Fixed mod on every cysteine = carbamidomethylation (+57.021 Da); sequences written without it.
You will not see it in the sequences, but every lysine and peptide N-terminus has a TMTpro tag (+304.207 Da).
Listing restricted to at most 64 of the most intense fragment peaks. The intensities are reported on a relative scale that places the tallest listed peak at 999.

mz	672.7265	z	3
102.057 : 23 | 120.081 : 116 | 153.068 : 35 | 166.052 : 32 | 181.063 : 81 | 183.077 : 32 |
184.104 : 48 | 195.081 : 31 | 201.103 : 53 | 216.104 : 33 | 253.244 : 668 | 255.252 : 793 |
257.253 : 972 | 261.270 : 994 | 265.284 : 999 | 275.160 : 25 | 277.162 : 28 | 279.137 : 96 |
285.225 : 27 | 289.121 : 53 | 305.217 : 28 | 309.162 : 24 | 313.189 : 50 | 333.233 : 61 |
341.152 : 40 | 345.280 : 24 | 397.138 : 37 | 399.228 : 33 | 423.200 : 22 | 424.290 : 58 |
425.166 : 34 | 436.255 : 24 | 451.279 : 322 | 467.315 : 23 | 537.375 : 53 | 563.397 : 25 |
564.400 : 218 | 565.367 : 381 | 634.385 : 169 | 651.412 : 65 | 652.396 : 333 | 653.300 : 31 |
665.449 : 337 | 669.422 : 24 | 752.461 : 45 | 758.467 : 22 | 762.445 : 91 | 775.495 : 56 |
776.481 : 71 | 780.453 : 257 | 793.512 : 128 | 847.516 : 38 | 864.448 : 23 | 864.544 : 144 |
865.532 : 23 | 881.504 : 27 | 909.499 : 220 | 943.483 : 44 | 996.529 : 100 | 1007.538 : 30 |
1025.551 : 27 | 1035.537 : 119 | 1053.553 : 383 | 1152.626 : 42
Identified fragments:
m/z 564.400: y(2)
m/z 665.449: y(3)
m/z 333.233: y(3)^2+
m/z 793.512: y(4)
m/z 864.544: y(5)
m/z 565.367: b(2)
m/z 652.396: b(3)
m/z 780.453: b(4)
m/z 909.499: b(5)
m/z 996.529: b(6)
m/z 1053.553: b(7)
m/z 1152.626: b(8)
m/z 775.495: y(4)-18
m/z 776.481: y(4)-17
m/z 847.516: y(5)-17
m/z 634.385: b(3)-18
m/z 762.445: b(4)-18
m/z 1035.537: b(7)-18
m/z 424.290: a(1)
m/z 537.375: a(2)
m/z 752.461: a(4)
m/z 881.504: a(5)
m/z 1025.551: a(7)
m/z 120.081: imm F
Call: FLSQESGVAQTLK - 99%
Formula: C78[13C]14H152N18[15N]4O27
Calculated mass: 2015.1548 Da
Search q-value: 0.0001
Neutral mass: 2015.158 Da

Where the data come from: Source species: Cricetulus griseus. Sample conditions: run type: fraction series; strain: CHO-K1 GS; material: cells; extract: tryptic peptides, high pH reversed-phase fraction; fraction: fraction 3. Digestion was done with trypsin. Which instrument? timsTOF Pro.